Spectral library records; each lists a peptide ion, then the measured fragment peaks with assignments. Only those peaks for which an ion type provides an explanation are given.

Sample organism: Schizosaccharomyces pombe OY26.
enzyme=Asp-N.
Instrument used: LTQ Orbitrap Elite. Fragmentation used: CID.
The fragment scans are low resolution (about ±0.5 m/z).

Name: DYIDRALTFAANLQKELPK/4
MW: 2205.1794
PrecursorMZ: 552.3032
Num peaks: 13
251.07 125 a2
279.07 62 b2
420.37 24 y11 3+
424.34 29 b7 2+
454.14 62 y12 3+
520.93 45 y9 2+
556.63 55 y10 2+
599.96 114 y16-H2O 3+
605.92 200 y16 3+
630.03 116 y11 2+
637.66 412 y17-H2O 3+
643.64 999 y17 3+
680.60 267 y12 2+
Match probability: 99%